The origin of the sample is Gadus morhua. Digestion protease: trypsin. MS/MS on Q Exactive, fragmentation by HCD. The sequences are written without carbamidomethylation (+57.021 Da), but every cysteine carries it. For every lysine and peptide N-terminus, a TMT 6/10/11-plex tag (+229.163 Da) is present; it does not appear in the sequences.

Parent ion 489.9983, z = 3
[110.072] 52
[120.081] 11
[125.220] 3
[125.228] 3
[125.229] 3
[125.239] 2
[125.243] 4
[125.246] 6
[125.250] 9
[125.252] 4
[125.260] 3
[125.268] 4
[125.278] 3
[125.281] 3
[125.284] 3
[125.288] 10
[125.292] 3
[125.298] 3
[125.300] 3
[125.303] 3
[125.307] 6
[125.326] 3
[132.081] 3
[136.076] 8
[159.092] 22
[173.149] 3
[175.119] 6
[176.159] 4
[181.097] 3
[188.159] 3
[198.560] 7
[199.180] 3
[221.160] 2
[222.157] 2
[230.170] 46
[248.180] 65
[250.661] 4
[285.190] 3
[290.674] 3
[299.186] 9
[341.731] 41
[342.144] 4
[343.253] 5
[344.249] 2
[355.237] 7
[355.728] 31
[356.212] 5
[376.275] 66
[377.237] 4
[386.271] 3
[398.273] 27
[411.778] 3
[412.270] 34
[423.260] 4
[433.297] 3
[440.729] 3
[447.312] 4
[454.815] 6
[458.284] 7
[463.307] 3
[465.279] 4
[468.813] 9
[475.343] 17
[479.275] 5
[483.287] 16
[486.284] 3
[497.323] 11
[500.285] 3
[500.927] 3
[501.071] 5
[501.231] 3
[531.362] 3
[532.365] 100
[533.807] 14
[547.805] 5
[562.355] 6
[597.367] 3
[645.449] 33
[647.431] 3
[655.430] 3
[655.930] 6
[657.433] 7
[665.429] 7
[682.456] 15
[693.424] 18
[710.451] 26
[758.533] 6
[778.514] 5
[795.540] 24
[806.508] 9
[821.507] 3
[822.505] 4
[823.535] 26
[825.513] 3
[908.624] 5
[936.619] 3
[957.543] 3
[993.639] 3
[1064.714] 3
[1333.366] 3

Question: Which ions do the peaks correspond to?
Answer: y1+ at 376.275, y2+ at 475.343, y3+ at 532.365, y4+ at 645.449, y5+ at 758.533, b1+ at 386.271, b3++ at 250.661, b4+ at 597.367, b4++ at 299.186, b5+ at 710.451, b5++ at 355.728, b6+ at 823.535, b6++ at 412.270, b7+ at 936.619, b7++ at 468.813, b8+ at 993.639, b8++ at 497.323, b3-NH3+ at 483.287, b4-NH3++ at 290.674, b5-NH3+ at 693.424, b6-NH3+ at 806.508, a5+ at 682.456, a6+ at 795.540, a7+ at 908.624, intact tag at 230.170

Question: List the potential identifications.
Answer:
1. RGGPLLIGVK (99%)